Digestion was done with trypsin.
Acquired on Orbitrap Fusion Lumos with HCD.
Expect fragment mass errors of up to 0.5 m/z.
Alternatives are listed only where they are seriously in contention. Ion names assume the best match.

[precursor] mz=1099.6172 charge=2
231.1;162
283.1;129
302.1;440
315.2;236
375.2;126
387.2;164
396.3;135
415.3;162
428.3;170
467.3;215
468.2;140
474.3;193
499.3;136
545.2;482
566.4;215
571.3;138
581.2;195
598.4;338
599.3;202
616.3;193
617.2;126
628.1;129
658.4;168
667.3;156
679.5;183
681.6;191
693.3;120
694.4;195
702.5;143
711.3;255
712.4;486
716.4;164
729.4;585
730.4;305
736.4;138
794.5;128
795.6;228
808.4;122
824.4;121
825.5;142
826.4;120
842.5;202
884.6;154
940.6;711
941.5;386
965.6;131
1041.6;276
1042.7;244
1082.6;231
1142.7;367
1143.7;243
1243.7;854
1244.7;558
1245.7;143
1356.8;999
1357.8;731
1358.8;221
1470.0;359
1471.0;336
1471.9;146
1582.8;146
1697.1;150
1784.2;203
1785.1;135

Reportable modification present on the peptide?
None to report.

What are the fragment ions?
y3 +LDK 375.2 | y4 +V 474.3 | y5 +A 545.2 | y6 +I 658.4 | y9 +PNA 940.6 | y10 +T 1041.6 | y11 +T 1142.7 | y12 +T 1243.7 | y13 +I 1356.8 | y14 +I 1470.0 | y16 +NL 1697.1 | y17 +S 1784.2 | b2 +TE 231.1 | b3 +A 302.1 | b4 +I 415.3 | b6 +SN 616.3 | b8 +LI 842.5 | b6-H2O 598.4 | b7-H2O 711.3 | b7-NH3 712.4 | y7 or b7 729.4 | b8-NH3 or y8-H2O 825.5 | y9 isotope 941.5 | y11 isotope 1143.7 | y12 isotope 1244.7 | y13 isotope 1357.8 | y14 isotope 1471.0 | y17 isotope 1785.1

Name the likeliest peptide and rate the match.
TEAISNLIITTTPNAIAVLDK
Est. probability: 0.99
Other candidates: none